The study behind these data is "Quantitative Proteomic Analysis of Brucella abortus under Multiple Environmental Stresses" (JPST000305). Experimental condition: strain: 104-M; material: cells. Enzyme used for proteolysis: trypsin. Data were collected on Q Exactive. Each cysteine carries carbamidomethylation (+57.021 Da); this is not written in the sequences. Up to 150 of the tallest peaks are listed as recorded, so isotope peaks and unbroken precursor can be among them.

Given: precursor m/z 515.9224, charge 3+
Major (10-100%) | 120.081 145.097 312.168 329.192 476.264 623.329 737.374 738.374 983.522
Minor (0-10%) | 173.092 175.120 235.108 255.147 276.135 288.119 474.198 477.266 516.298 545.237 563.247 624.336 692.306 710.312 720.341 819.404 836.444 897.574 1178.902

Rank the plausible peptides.
1. TADFGAFVNFFGPR [99%]

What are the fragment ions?
- 120.08: Imm-F
- 145.10: a2+
- 173.09: b2+
- 175.12: y1+
- 255.15: y2-NH3+
- 276.14: internal-FGA
- 288.12: b3+
- 312.17: y5++
- 329.19: y3+
- 474.20: b5-H2O+
- 476.26: y4+
- 477.27: y4+ iso1
- 545.24: b6-H2O+
- 563.25: b6+
- 623.33: y5+
- 624.34: y5+ iso1
- 692.31: b7-H2O+
- 710.31: b7+
- 720.34: y6-NH3+
- 737.37: y6+
- 738.37: y6+ iso1
- 819.40: y7-NH3+
- 836.44: y7+
- 983.52: y8+

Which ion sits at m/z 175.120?
That peak, m/z 175.120, is y1+: the last residue (R), charge 1+.